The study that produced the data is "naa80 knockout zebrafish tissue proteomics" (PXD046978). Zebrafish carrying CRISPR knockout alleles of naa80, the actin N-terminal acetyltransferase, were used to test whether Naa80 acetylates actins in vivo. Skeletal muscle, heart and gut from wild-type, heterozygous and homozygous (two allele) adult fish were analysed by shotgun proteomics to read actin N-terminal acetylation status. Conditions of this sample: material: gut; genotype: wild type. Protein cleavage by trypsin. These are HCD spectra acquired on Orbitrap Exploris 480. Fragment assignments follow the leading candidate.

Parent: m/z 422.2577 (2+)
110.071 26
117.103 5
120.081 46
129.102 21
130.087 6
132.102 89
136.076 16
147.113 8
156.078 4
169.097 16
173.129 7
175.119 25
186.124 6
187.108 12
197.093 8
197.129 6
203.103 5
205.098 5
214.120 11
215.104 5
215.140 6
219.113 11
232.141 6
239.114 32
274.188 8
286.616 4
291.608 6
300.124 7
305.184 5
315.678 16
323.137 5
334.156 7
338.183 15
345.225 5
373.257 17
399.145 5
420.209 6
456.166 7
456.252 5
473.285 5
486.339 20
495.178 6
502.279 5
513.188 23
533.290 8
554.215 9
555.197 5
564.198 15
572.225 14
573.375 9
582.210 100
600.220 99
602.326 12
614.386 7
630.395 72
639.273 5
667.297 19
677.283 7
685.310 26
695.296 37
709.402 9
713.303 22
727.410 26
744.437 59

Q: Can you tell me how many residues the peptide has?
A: The peptide is 8 residues long.

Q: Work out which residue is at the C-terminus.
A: Arginine (R)

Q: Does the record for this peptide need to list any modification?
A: No modifications to list.

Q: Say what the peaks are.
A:
175.119	y1 +R
274.188	y2 +V
373.257	y3 +V
486.339	y4 +L
573.375	y5 +S
630.395	y6 +G
744.437	y7 +N
214.120	b2 +VN
727.410	y7-NH3
197.093	b2-NH3
186.124	a2

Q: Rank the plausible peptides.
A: {"VNGSLVVR": 0.99}

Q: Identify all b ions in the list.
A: b2.

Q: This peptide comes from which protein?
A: NADH-cytochrome b5 reductase 2 (cyb5r2, Q0P487), residues 93 to 100.

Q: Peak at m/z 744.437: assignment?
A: That peak, m/z 744.437, is y7: the last 7 residues (NGSLVVR), charge 1+.